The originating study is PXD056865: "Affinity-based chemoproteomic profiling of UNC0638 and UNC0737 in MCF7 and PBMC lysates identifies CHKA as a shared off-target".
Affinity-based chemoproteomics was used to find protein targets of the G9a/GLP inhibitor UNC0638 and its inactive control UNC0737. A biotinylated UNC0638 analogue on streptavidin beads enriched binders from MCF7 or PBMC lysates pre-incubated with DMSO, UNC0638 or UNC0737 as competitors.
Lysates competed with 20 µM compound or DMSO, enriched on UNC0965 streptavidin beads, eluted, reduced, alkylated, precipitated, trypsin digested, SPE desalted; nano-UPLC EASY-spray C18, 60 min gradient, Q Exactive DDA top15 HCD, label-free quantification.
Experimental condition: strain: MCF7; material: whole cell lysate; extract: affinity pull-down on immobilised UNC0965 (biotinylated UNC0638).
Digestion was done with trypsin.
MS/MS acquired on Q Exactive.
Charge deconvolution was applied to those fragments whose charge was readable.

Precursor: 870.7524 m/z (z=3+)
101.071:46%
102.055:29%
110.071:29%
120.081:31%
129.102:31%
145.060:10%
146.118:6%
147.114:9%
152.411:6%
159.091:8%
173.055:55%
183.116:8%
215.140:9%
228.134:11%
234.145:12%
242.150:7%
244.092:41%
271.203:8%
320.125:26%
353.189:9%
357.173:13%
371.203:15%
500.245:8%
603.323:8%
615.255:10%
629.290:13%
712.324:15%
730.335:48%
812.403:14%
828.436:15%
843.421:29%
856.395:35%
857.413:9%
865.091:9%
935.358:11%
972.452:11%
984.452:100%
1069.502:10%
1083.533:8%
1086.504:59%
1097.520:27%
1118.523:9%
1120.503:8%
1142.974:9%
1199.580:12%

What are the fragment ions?
- 147.114: y1
- 234.145: y2
- 371.203: y3
- 500.245: y4
- 629.290: y5
- 730.335: y6
- 843.421: y7
- 972.452: y8
- 1086.504: y9
- 1199.580: y10
- 173.055: b1
- 320.125: b2
- 615.255: b5
- 856.395: b7
- 984.452: b8
- 129.102: y1-H2O
- 353.189: y3-H2O
- 712.324: y6-H2O
- 145.060: a1
- 215.140: internal LT
- 228.134: internal LN
- 242.150: internal LQ
- 244.092: internal QD
- 101.071: immonium Q
- 102.055: immonium E
- 110.071: immonium H
- 120.081: immonium F

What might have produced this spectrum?
[Carbamyl]-EFASHLQQLQDALNELTEEHSK
Estimated confidence: probable, 90%

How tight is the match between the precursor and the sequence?
theoretical_mz=870.7525; error=-0.2 ppm.

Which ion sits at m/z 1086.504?
The signal at m/z 1086.504 corresponds to y9, namely the last 9 residues (NELTEEHSK), charge 1+.

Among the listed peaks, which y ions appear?
y1, y2, y3, y4, y5, y6, y7, y8, y9 and y10.

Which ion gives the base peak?
m/z 984.452 is identified as b8, representing the first 8 residues (EFASHLQQ), charge 1+.